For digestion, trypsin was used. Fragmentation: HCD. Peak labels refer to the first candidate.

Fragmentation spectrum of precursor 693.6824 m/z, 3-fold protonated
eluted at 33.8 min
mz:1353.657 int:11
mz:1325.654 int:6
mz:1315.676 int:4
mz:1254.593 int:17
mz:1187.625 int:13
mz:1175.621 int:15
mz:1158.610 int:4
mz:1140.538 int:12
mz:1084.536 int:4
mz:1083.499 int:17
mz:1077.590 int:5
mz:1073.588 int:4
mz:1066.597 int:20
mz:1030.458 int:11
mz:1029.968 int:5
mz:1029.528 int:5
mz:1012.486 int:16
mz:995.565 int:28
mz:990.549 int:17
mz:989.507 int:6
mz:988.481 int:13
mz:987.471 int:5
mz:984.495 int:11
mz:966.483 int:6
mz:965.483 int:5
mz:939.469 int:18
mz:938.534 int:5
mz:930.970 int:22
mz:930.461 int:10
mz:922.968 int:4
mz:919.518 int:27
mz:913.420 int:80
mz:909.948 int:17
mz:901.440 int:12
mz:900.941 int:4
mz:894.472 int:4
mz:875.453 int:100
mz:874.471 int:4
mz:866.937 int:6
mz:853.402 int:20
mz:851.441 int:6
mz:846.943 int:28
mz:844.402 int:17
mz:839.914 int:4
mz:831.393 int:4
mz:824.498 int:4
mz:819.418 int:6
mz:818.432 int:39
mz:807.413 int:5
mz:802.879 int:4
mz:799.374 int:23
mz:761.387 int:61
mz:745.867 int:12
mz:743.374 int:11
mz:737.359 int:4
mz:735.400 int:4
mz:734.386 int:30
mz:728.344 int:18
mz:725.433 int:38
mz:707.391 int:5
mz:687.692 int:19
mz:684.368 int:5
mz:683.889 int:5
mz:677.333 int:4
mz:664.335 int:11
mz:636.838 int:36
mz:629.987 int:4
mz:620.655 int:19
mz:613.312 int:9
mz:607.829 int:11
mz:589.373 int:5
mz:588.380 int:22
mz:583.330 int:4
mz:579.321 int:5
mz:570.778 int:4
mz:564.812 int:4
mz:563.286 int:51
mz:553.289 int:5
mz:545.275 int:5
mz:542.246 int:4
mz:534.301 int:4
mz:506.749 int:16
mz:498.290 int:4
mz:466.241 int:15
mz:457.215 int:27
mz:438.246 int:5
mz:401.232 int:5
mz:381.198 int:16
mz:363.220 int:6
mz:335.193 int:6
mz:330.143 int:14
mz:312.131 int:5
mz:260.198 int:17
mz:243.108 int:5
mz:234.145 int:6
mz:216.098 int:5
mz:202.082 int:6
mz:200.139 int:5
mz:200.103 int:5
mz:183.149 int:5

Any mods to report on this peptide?
Nope.

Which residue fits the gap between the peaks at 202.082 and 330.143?
Peak-to-peak difference 128.061; matches glutamine (Q), residue mass 128.059.

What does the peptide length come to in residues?
Number of residues: 20.

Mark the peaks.
234.145 y2
335.193 y3
563.286 y5
664.335 y6
761.387 y7
381.198 y7²⁺
874.471 y8
734.386 y13²⁺
818.432 y15²⁺
846.943 y16²⁺
875.453 y17²⁺
202.082 b2
330.143 b3
807.413 b16²⁺
545.275 y5-H2O
743.374 y7-H2O
866.937 y17-NH3²⁺
930.970 y18-NH3²⁺
312.131 b3-H2O
243.108 int. QGG

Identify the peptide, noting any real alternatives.
NSQGGPAPREPNLPTPMTSK
Probability correct: 0.99

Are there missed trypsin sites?
Cleavage did not occur after R9; the total is 1.

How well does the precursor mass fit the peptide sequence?
m/z (calc) = 693.6811; error = +1.9 ppm.